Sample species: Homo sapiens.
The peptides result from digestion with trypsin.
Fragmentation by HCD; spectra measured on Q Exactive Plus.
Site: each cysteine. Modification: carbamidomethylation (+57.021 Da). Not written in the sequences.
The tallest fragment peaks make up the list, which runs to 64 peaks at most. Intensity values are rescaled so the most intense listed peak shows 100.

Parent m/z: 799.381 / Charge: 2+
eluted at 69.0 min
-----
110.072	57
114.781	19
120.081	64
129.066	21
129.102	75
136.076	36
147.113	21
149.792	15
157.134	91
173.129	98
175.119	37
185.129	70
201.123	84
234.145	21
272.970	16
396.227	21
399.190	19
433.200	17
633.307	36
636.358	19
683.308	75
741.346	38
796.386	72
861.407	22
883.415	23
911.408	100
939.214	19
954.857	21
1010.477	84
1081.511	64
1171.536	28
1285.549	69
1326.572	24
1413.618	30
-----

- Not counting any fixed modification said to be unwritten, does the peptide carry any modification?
  None.

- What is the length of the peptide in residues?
  It contains 16 residues.

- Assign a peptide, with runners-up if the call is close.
  ALGSGMAVDCSTLTSK
Conf.: 99%

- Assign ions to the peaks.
  129.10,y1-H2O
147.11,y1
157.13,a2
185.13,b2
234.15,y2
636.36,y6
796.39,y7
911.41,y8
1010.48,y9
1081.51,y10
1413.62,y14

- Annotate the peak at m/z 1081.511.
  At m/z 1081.511 the ion is y10, which denotes the last 10 residues (AVDCSTLTSK), charge 1+.

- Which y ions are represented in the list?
  y1, y2, y6, y7, y8, y9, y10 and y14.